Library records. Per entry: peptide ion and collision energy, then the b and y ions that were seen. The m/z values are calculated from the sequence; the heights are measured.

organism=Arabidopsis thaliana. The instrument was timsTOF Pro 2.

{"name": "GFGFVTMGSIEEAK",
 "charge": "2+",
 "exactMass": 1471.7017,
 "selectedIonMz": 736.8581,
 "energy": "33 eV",
 "peak_mz": [262.119, 347.193, 409.187, 476.235, 508.255, 676.351, 733.373, 864.413, 965.461, 1064.529, 1268.619],
 "intensity": [100, 95, 80, 75, 96, 82, 50, 99, 97, 81, 64],
 "ann": ["b3", "y3", "b4", "y4", "b5", "y6", "y7", "y8", "y9", "y10", "y12"]}

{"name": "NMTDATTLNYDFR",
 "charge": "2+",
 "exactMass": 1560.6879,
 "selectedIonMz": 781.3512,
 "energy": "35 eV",
 "peak_mz": [246.091, 322.187, 347.138, 462.165, 714.321, 827.405, 848.382, 928.452, 1029.500, 1100.537, 1125.488, 1215.564, 1316.612],
 "intensity": [68, 66, 76, 77, 82, 57, 69, 48, 100, 30, 38, 36, 11],
 "ann": ["b2", "y2", "b3", "b4", "y5", "y6", "b8", "y7", "y8", "y9", "b10", "y10", "y11"]}

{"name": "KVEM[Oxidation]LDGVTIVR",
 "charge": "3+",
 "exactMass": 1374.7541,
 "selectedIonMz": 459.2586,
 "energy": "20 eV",
 "peak_mz": [274.187, 322.708, 357.213, 387.271, 488.319, 504.249, 587.388, 617.333, 644.409, 732.360, 759.436, 789.381, 888.450],
 "intensity": [48, 74, 26, 62, 29, 100, 51, 49, 41, 19, 39, 84, 34],
 "ann": ["y2", "y6++", "b3", "y3", "y4", "b4", "y5", "b5", "y6", "b6", "y7", "b7", "b8"]}

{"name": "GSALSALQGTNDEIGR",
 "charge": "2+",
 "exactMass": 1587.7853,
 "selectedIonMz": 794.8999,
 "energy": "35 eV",
 "peak_mz": [416.214, 474.267, 487.251, 589.294, 600.335, 703.337, 728.394, 785.415, 804.385, 861.406, 886.463, 989.465, 1102.549, 1173.586, 1260.618],
 "intensity": [46, 32, 66, 59, 43, 53, 26, 29, 37, 82, 45, 100, 54, 45, 45],
 "ann": ["b5", "y4", "b6", "y5", "b7", "y6", "b8", "b9", "y7", "y8", "b10", "y9", "y10", "y11", "y12"]}

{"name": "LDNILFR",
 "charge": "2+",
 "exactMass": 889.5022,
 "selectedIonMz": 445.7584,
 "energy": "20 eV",
 "peak_mz": [343.161, 435.271, 456.245, 548.355, 569.329, 662.398, 777.425],
 "intensity": [91, 100, 86, 69, 72, 88, 88],
 "ann": ["b3", "y3", "b4", "y4", "b5", "y5", "y6"]}